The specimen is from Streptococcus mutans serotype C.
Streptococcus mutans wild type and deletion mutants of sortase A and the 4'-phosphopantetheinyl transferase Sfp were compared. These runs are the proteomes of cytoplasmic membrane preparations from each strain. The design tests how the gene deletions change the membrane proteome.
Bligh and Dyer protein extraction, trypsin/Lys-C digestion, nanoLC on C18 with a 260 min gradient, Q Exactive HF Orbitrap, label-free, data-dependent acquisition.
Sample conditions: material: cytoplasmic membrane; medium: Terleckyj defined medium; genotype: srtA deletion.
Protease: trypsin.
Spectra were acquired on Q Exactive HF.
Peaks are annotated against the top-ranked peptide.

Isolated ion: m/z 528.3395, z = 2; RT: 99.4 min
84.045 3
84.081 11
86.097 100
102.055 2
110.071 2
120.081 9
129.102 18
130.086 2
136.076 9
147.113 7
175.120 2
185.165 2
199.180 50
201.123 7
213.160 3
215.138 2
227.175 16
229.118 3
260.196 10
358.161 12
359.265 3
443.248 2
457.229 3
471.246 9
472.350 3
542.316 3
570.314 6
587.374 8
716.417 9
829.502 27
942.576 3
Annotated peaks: 86.097 (imm. L/I); 199.180 (a2); 829.502 (y7); 129.102 (y1-H2O); 227.175 (b2); 358.161 (LED internal); 84.081 (imm. K-NH3); 260.196 (y2); 471.246 (LLED internal); 716.417 (y6); 587.374 (y5); 147.113 (y1); 201.123 (DL-CO internal); 472.350 (y4); 942.576 (y8); 359.265 (y3); 84.045 (imm. E-H2O); 457.229 (EDLV internal); 229.118 (DL internal); 213.160 (LV internal); 185.165 (LV-CO internal); 130.086 (y1-NH3); 102.055 (imm. E)
Peptide call: LLLEDLVLK
Assignment confidence: 99%
Modified residues: none; Calculated monoisotopic mass: 1054.6638 Da; Precursor error: +0.6 ppm; Cleavages seen: 8 of 8; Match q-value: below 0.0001; Neutral mass: 1054.664 Da; Residues whose order the peaks leave open: none